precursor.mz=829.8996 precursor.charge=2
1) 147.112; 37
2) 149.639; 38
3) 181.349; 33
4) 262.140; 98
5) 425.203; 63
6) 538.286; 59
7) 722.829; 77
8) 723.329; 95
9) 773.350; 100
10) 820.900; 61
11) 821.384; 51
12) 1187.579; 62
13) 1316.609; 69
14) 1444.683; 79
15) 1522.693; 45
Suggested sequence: LTGAENEDKYLYDK (0.99)
Explained intensity: 88%; Bonds covered: 8 of 13; Protein: FAD-binding protein (CPZ25_013410, A0A4P9CC13); Protein's organism: Eubacterium maltosivorans; Measured neutral mass: 1657.785 Da
Marked peaks: 773.350 is y13²⁺, 262.140 is y2, 723.329 is y12²⁺ isotope, 1444.683 is y12, 722.829 is y12²⁺, 1316.609 is y10, 425.203 is y3, 1187.579 is y9, 820.900 is precursor-H2O²⁺, 538.286 is y4, 821.384 is precursor-NH3²⁺, 147.112 is y1

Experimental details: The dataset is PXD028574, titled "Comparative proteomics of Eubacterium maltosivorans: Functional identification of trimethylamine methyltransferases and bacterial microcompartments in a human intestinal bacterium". Origin (species): Eubacterium maltosivorans. Cell pellets were sonicated, reduced (DTT), denatured (urea), alkylated (acrylamide), cleaned up by PAC on speedbeads, trypsin-digested overnight; peptides analysed by nanoLC-MS/MS on an Orbitrap Exploris 480. Sample details: material: cells; medium: basal medium with 2.5 g/L peptone and 2.5 g/L yeast extract; treatment: carnitine; dose: 20 mM; time: late exponential phase. Protease: trypsin. Spectra from Orbitrap Exploris 480, fragmentation method HCD.